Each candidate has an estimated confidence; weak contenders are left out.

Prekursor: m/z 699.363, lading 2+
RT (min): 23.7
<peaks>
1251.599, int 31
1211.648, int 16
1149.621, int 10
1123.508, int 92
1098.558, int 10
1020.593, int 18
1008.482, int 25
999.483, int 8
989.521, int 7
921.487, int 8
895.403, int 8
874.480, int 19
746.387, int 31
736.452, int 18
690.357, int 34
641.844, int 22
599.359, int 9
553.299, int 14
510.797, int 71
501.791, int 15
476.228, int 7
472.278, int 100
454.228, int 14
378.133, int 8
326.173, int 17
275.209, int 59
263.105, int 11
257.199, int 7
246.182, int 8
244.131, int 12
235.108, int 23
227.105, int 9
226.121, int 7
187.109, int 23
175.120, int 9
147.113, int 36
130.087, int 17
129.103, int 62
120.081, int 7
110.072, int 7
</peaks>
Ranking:
1) DFDPTRYIDKK | 99%
Modifications: none | Elemental formula: C63H96N16O20 | Matched intensity: 65% | Bond coverage: 7 of 10 | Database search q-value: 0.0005 | Protein match: 3-oxoacyl-[acyl-carrier-protein] synthase 2 (SAMN02745219_01232, A0A1M6EKQ5) | Neutral mass: 1396.711 Da
Ion assignments: imm(F) 120.081 | y1-H2O 129.103 | y1-NH3 130.087 | y1 147.113 | a2 235.108 | DK internal 244.131 | y2-H2O 257.199 | b2 263.105 | y2 275.209 | b3 378.133 | y8-H2O++ 501.791 | y8++ 510.797 | y10++ 641.844 | parent-H2O++ 690.357 | PTRYID internal 746.387 | b7 895.403 | b8 1008.482 | y8 1020.593 | b9 1123.508 | b10 1251.599

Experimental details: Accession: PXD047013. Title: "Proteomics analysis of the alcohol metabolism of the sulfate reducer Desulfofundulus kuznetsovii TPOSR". Sample from Desulfofundulus sp. TPOSR. The sample: strain: TPOSR (DSM 110707); genome: GCF_011393055.1; material: cells; treatment: lactate (20 mM) as electron donor; time: mid-exponential phase. Enzymatic digestion was performed using trypsin. MS/MS on Orbitrap Exploris 480, fragmentation by HCD.